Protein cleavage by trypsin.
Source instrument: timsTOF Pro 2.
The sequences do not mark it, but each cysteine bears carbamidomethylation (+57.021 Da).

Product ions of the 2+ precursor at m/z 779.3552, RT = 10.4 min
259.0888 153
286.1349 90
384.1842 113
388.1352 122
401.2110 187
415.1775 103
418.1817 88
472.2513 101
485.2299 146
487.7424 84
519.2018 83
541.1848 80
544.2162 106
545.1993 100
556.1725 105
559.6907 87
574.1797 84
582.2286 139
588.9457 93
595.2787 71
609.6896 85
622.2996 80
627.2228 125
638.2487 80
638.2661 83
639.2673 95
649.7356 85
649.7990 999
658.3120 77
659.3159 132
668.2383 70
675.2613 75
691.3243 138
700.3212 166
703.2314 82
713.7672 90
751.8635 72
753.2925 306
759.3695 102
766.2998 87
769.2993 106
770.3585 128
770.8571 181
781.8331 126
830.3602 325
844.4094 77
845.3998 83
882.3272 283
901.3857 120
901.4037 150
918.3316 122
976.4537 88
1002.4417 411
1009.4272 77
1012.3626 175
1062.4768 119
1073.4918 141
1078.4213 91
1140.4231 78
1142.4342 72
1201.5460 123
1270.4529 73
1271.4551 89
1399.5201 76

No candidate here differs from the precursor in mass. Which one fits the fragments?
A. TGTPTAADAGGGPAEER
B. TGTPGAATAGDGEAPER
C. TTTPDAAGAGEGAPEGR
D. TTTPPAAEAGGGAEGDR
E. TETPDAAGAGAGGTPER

Option B.

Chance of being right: 0.99
Assigned peaks: y14++ at 649.7990; y10 at 1002.4417; y8 at 830.3602; y3 at 401.2110; precursor-NH3++ at 770.8571; y15++ at 700.3212; y9 at 901.4037; b6 at 485.2299; y11 at 1073.4918; y15-H2O++ at 691.3243; precursor-H2O++ at 770.3585; y13 at 1201.5460; y3-NH3 at 384.1842; y4 at 472.2513; y6 at 658.3120